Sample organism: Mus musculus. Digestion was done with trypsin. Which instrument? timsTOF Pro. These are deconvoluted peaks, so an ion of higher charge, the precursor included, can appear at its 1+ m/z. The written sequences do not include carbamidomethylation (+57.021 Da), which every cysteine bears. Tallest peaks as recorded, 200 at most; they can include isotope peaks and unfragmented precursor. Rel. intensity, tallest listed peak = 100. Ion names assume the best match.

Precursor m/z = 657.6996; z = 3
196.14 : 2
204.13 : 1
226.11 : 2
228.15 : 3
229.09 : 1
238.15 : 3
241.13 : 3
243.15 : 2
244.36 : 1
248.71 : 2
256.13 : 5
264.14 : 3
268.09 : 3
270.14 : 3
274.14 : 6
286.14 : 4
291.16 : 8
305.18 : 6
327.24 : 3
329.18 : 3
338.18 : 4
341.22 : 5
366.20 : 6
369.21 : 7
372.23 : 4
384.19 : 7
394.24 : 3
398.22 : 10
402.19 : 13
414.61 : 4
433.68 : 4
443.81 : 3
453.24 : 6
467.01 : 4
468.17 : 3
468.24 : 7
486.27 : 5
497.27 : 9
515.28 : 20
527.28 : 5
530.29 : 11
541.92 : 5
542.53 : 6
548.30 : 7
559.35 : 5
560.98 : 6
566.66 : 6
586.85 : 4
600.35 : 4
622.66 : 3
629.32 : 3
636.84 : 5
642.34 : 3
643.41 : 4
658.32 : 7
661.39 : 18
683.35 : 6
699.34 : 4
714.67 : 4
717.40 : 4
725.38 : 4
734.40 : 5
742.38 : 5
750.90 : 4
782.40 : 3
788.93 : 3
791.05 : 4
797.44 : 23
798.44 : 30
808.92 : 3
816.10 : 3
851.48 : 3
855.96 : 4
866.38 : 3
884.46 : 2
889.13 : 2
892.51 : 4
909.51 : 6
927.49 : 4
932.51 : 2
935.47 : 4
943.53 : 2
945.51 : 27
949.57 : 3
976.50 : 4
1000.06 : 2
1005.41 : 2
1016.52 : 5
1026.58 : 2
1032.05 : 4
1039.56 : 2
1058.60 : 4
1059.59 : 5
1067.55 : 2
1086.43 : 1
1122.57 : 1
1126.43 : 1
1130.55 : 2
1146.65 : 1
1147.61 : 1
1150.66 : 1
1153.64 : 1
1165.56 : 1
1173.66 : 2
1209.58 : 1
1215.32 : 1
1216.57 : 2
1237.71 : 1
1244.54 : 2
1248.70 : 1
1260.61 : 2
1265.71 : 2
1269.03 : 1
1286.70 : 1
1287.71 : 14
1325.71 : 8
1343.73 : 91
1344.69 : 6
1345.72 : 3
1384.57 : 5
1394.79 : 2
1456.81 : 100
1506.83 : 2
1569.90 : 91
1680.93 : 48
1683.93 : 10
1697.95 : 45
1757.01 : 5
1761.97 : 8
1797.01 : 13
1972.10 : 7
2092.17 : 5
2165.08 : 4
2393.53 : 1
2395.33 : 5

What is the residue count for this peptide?
It has 19 residues.

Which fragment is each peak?
204.13 [y2], 256.13 [b3-H2O], 274.14 [b3], 286.14 [int LGD], 305.18 [y3], 338.18 [int HIS], 341.22 [int VQL], 384.19 [b4-H2O], 402.19 [b4], 497.27 [b5-H2O], 515.28 [b5], 530.29 [y6-H2O], 548.30 [y6], 566.66 [y16^3], 661.39 [y7], 782.40 [b8-H2O], 798.44 [y8], 945.51 [y9], 1026.58 [b10], 1058.60 [y10], 1173.66 [b11], 1286.70 [y12], 1325.71 [y13-H2O], 1343.73 [y13], 1456.81 [y14], 1569.90 [y15], 1680.93 [y16-NH3], 1697.95 [y16], 1797.01 [y17]

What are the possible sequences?
SSVQLLGDLLFHISGVTGK, 99%